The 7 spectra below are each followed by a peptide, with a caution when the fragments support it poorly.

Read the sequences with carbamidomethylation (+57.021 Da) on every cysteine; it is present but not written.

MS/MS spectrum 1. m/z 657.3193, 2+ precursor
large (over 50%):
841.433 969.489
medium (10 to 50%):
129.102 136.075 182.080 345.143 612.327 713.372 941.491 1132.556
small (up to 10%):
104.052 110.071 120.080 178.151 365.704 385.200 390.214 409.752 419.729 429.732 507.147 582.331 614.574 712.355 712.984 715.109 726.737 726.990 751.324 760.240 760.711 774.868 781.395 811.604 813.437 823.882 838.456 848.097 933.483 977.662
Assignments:
- 182.080: y1 +Y
- 345.143: y2 +Y
- 385.200: b3 +MPR
- 612.327: b5 +VQ
- 713.372: b6 +T
- 841.433: b7 +Q
- 969.489: b8 +Q
- 1132.556: b9 +Y
- 813.437: a7
- 941.491: a8
- 582.331: internal PRVQT
- 104.052: imm. M
- 136.075: imm. Y
Hits:
1. MPRVQTQQYY | high, 99%
PTMs: none
Chemical formula: C58H88N16O17S
Intensity explained: 66%
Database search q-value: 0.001
From protein: Protein transport protein Sec31A (SEC31A, O94979)
Position in protein: 823-832

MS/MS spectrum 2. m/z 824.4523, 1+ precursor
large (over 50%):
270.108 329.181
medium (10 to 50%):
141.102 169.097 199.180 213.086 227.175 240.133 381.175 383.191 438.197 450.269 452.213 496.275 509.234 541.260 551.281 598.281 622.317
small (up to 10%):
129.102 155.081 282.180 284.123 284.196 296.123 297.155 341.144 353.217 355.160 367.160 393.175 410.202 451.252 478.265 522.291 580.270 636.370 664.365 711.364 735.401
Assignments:
- 329.181: y4
- 541.260: y6 +PD
- 598.281: y7 +G
- 711.364: y8 +L
- 227.175: b2 +LL
- 284.196: b3 +G
- 496.275: b5 +PD
- 664.365: b7 +PA
- 735.401: b8 +A
- 580.270: y7-H2O
- 478.265: b5-H2O
- 199.180: a2
- 636.370: a7
- 240.133: internal PAA
- 270.108: internal GPD
- 284.123: internal DPA
- 355.160: internal DPAA
- 367.160: internal GPDP
- 381.175: internal PDPA
- 383.191: internal LGPD
- 452.213: internal PDPAA
Hits:
1. LLGPDPAAA | high, 99%
PTMs: none
Chemical formula: C37H61N9O12
Intensity explained: 62%
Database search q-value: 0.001
From protein: Class E basic helix-loop-helix protein 41 (BHLHE41, Q9C0J9)
Position in protein: 304-312

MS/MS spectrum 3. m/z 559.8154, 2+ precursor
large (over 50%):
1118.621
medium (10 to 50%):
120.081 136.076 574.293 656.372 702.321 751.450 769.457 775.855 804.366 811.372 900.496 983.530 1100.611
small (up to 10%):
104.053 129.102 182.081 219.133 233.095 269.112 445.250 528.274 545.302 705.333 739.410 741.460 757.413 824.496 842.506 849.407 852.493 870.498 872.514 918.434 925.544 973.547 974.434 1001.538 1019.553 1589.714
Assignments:
- 219.133: y2 +TV
- 528.274: b4
- 656.372: b5 +K
- 769.457: b6 +L
- 900.496: b7 +M
- 1001.538: b8 +T
- 445.250: y4-H2O
- 751.450: b6-H2O
- 983.530: b8-H2O
- 741.460: a6
- 973.547: a8
- 1118.621: p
- 104.053: imm. M
Hits:
1. RLEEKLMTV | high, 99%
PTMs: none
Chemical formula: C48H87N13O15S
Intensity explained: 51%
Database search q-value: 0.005
From protein: 1-phosphatidylinositol 4,5-bisphosphate phosphodiesterase beta-3 (PLCB3, Q01970)
Position in protein: 98-106

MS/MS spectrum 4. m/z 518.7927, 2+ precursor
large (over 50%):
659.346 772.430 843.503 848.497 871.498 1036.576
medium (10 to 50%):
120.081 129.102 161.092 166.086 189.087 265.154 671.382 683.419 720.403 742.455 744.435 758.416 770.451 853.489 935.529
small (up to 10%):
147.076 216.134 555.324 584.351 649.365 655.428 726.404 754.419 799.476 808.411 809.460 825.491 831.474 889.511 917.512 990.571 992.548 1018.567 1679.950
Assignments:
- 166.086: y1 +F
- 265.154: y2 +V
- 649.365: y5 +RDI
- 720.403: y6 +A
- 848.497: y7 +K
- 935.529: y8 +S
- 189.087: b2 +TS
- 659.346: b6
- 772.430: b7 +I
- 871.498: b8 +V
- 831.474: y7-NH3
- 917.512: y8-H2O
- 754.419: b7-H2O
- 853.489: b8-H2O
- 161.092: a2
- 744.435: a7
- 843.503: a8
- 1036.576: p
- 216.134: internal SK
- 120.081: imm. F
Hits:
1. TSKARDIVF | high, 99%
PTMs: none
Chemical formula: C46H77N13O14
Intensity explained: 78%
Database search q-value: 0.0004
From protein: TLR adapter interacting with SLC15A4 on the lysosome (TASL, Q9HAI6)
Position in protein: 264-272

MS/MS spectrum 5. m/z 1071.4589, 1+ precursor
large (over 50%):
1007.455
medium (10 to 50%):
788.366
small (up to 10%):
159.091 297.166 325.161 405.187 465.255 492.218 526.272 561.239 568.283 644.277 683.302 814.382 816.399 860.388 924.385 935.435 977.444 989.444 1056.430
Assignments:
- 325.161: b3 +(-17.03)-QGR
- 683.302: y6-CH4SO
- 405.187: b4-NH3
- 492.218: b5-NH3
- 297.166: a3
- 1007.455: p-CH4SO
Hits:
1. (-17.03)-QGRPSSM(+15.99)YF | low, 60%

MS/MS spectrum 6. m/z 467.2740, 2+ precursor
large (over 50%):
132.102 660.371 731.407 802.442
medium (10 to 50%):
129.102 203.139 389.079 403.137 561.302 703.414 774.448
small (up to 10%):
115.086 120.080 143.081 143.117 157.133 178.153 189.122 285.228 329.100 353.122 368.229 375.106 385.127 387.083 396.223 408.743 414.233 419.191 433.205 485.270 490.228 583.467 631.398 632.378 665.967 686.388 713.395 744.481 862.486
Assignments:
- 132.102: y1 +L
- 203.139: y2 +A
- 414.233: b4
- 561.302: b5 +F
- 660.371: b6 +V
- 731.407: b7 +A
- 802.442: b8 +A
- 396.223: b4-H2O
- 713.395: b7-H2O
- 632.378: a6
- 703.414: a7
- 774.448: a8
- 115.086: internal AA-CO
- 143.081: internal AA
- 419.191: internal GDFV
- 433.205: internal LGDF
- 120.080: imm. F
Hits:
1. KLGDFVAAL | high, 99%
PTMs: none
Chemical formula: C44H72N10O12
Intensity explained: 73%
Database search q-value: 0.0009
From protein: Atrial natriuretic peptide receptor 1 (NPR1, P16066)
Position in protein: 164-172

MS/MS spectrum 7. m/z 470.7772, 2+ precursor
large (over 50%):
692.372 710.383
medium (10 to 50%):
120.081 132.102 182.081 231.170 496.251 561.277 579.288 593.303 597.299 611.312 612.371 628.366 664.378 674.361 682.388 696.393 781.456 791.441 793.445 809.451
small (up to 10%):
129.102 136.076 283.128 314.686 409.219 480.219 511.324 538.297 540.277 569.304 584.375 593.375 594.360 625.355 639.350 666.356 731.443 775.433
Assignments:
- 132.102: y1 +L
- 231.170: y2 +V
- 409.219: b4
- 496.251: b5 +S
- 597.299: b6 +T
- 710.383: b7 +L
- 809.451: b8 +V
- 579.288: b6-H2O
- 692.372: b7-H2O
- 791.441: b8-H2O
- 569.304: a6
- 682.388: a7
- 781.456: a8
Hits:
1. VATHSTLVL | high, 99%
PTMs: none
Chemical formula: C42H73N11O13
Intensity explained: 60%
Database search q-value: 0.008
From protein: Msx2-interacting protein (SPEN, Q96T58)
Position in protein: 2880-2888

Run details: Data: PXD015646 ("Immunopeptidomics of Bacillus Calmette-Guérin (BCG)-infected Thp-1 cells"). The study looks for mycobacterial peptides presented by HLA molecules on THP-1 macrophages infected with BCG, to find new tuberculosis vaccine antigens. HLA class I (W6/32) peptides were eluted from infected cells under several conditions (live or heat-killed BCG, with or without IFN-gamma plus anti-IL10, harvested at 1 or 7 days). Each sample was split into two HPLC fraction pools. The peptides went into the measurement without being digested by a protease. Acquired on Orbitrap Fusion Lumos.